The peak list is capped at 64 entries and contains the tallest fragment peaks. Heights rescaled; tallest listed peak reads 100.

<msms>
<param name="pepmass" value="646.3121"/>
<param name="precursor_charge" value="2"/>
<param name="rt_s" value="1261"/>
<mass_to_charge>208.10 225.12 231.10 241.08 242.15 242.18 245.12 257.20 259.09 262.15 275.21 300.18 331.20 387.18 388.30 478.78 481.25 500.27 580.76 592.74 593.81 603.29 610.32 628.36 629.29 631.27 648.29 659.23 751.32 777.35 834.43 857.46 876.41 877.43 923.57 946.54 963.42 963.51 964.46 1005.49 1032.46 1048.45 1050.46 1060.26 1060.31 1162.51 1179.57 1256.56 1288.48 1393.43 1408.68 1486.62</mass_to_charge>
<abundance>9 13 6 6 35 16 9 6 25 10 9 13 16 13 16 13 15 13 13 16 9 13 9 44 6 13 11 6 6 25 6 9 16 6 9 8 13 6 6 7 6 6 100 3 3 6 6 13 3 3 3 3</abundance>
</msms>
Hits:
1) LQSSVEQEESR: near certain
Theoretical neutral mass: 1290.6052 Da
Cleavages seen: 6 of 10
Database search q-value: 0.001
Precursor neutral mass: 1290.610 Da
Assignments: 1050.46 is y(9), 242.15 is b(2), 777.35 is y(6), 876.41 is y(7), 963.42 is y(8), 225.12 is b(2)-NH3, 580.76 is y(10)-H2O²⁺, 631.27 is y(5)-NH3, 648.29 is y(5), 262.15 is y(2), 245.12 is y(2)-NH3, 1032.46 is y(9)-H2O

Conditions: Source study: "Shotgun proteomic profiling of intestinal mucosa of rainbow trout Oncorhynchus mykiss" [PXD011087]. Taxonomy: Oncorhynchus mykiss. Experimental condition: material: posterior intestinal mucosa; treatment: mock exposure (sterile tryptic soya broth); time: 3 days post exposure; extract: FASP tryptic digest. The peptides come from proteins digested with trypsin. The instrument in this experiment was TripleTOF 5600.